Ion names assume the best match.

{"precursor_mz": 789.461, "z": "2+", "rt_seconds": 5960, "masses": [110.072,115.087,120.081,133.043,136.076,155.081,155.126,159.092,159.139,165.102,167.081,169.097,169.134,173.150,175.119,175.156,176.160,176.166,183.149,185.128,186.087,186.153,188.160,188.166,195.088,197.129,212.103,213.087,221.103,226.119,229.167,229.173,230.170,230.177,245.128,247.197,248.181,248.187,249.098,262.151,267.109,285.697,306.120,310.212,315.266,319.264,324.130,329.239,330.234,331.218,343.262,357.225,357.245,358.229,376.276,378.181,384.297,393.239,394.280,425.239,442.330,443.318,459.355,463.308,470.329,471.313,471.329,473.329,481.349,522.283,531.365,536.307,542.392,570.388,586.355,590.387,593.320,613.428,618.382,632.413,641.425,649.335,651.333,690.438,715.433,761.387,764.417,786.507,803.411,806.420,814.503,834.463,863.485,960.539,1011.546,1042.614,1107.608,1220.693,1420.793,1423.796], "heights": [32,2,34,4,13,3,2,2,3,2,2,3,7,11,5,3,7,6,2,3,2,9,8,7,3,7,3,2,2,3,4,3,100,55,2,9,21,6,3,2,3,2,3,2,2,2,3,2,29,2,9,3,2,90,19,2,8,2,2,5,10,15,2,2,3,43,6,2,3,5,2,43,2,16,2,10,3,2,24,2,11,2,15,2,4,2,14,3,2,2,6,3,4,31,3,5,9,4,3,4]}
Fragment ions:
y1: 376.276
y2: 536.307
y3: 651.333
y4: 764.417
y5: 863.485
y6: 960.539
y7: 1107.608
y8: 1220.693
b1: 358.229
b2: 471.313
b3: 618.382
b4: 715.433
b5: 814.503
b7: 1042.614
a1: 330.234
a2: 443.318
a3: 590.387
a5: 786.507
internal PV-CO: 169.134
internal PV: 197.129
internal FP: 245.128
internal PVL: 310.212
internal PVLD: 425.239
immonium F: 120.081
immonium C(cam): 133.043
cleaved tag: 230.170
Candidates, best first:
1. [+229.1629]-QIFPVLDC[+57.0215]K[+229.1629] (secure, 99%)
Chemical formula: C67[13C]8H122N14[15N]2O18S; Calculated mass: 1576.9053 Da; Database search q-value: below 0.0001; Source protein: ATP-dependent RNA helicase SUPV3L1, mitochondrial (SUPV3L1, Q8IYB8); Location: 168-176; Protein's organism: Homo sapiens

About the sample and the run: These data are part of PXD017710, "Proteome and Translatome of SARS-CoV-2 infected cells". The sample is from Homo sapiens. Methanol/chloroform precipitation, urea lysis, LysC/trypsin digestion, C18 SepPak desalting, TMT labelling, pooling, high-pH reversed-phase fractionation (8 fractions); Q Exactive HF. Sample conditions: run type: fraction series; material: cells; fraction: 6. Digestion protease: trypsin. How were the spectra acquired? On Q Exactive HF, using HCD.